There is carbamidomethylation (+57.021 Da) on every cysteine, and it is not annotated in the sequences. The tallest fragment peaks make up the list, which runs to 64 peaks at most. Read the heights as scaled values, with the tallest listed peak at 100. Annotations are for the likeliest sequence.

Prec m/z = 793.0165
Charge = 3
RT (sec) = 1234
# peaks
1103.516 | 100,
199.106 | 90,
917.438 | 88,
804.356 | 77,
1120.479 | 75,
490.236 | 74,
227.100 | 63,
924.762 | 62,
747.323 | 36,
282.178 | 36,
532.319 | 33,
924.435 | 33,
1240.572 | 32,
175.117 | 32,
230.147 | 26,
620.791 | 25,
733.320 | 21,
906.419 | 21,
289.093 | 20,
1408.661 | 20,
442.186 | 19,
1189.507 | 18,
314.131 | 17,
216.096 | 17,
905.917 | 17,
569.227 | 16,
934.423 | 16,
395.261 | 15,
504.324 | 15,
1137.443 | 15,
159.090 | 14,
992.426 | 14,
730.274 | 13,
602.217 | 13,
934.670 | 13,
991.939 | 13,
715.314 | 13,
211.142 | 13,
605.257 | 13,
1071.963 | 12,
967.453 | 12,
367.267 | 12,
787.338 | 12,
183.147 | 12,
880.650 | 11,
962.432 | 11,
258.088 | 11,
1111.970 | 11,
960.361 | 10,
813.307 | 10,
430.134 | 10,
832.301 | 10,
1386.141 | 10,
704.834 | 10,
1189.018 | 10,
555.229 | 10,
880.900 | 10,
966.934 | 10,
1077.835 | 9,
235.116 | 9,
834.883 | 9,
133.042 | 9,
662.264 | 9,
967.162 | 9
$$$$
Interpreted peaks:
133.042 → imm(C(cam))
159.090 → imm(W)
175.117 → y(1)
235.116 → b(2)
258.088 → internal PC
430.134 → internal PCGD
490.236 → y(3)
569.227 → b(10)(2+)
605.257 → y(4)
620.791 → y(9)(2+)
704.834 → y(11)(2+)
715.314 → y(5)-H2O
733.320 → y(5)
747.323 → y(18)(3+)
787.338 → b(13)(2+)
804.356 → y(6)
905.917 → y(14)(2+)
906.419 → y(14)(2+) 13C
917.438 → y(7)
991.939 → y(16)(2+)
1071.963 → y(17)(2+)
1103.516 → y(8)
1111.970 → y(18)-NH3(2+)
1120.479 → y(18)(2+)
1137.443 → b(10)
1240.572 → y(9)
1408.661 → y(11)
Call: HPCGDKNCPAHWLAQDWER
Est. probability: 0.90
Also possible: none in contention
Modified residues: only the fixed ones | Formula: C102H145N33O30S2 | Monoisotopic mass: 2376.0277 Da | Precursor error: +0.0 ppm | Intensity explained: 52% | Bond coverage: 13 of 18 | Protein: ADAMTS-like protein 2 (Adamtsl2, Q7TSK7) | Residues: 793-811 | Organism: Mus musculus | Precursor neutral mass: 2376.028 Da

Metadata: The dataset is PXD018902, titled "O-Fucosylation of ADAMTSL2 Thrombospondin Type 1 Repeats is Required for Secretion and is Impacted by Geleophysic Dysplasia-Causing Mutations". Species of origin: Mus musculus. Ni-NTA-purified ADAMTSL2-Myc-6xHis denatured in urea, reduced with TCEP, alkylated with iodoacetamide, digested with trypsin or chymotrypsin, ZipTip desalted; nano-LC C18 30 min gradient, Q Exactive positive mode, top-10 HCD data-dependent MS/MS. Conditions of this sample: strain: HEK293T (expression host); material: purified recombinant ADAMTSL2-Myc-6xHis protein. Protease used: trypsin. Acquisition details: instrument Q Exactive, fragmentation HCD.